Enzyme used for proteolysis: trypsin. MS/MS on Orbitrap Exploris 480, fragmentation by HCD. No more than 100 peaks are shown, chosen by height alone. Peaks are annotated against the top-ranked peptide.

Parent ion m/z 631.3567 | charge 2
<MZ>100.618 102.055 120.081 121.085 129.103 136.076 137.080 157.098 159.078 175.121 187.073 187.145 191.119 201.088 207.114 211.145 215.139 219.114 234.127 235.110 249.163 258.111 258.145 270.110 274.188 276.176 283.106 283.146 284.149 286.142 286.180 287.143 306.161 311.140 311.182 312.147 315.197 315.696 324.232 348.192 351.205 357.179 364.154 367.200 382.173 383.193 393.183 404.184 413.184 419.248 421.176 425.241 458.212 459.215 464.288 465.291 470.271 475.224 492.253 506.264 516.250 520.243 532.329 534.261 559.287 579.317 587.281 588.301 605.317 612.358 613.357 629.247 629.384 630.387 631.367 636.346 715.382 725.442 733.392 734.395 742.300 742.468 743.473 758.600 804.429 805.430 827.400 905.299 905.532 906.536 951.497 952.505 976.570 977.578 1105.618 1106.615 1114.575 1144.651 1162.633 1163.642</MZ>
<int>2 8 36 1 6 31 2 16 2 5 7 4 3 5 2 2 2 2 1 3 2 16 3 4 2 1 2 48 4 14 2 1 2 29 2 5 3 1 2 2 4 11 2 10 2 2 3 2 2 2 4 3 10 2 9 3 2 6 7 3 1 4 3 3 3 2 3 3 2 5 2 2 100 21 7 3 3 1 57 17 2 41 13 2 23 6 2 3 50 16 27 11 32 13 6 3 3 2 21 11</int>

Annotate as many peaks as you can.
imm(E) at 102.055, a_2 at 129.103, imm(Y) at 136.076, imm(Y)+i at 137.080, b_2 at 157.098, internal-GE-CO at 159.078, y_1 at 175.121, internal-GE at 187.073, internal-EA at 201.088, internal-AY-CO at 207.114, internal-LP at 211.145, internal-AY at 235.110, internal-GEA at 258.111, a_3 at 258.145, b_3 at 286.142, b_3+i at 287.143, y_2 at 306.161, y_5²⁺ at 315.197, y_5²⁺+i at 315.696, internal-LPL at 324.232, internal-AYL at 348.192, b_4 at 357.179, internal-EAY at 364.154, y_3 at 419.248, internal-GEAY at 421.176, b_5 at 520.243, y_4 at 532.329, y_5-NH3 at 612.358, y_5-NH3+i at 613.357, y_5 at 629.384, y_5+i at 630.387, y_6-NH3 at 725.442, y_6 at 742.468, y_6+i at 743.473, y_7 at 905.532, y_7+i at 906.536, y_8 at 976.570, y_8+i at 977.578, y_9 at 1105.618, y_9+i at 1106.615, y_10 at 1162.633, y_10+i at 1163.642

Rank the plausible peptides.
VGEAYLPLLMR
Probability correct: 99%
Further peaks fit a co-eluting peptide: FYFAPGDLGFK (2+), giving b_2 at 311.140, y_3 at 351.205, b_3 at 458.212, y_4 at 464.288, y_5 at 579.317, y_7 at 733.392, y_8 at 804.429, y_9 at 951.497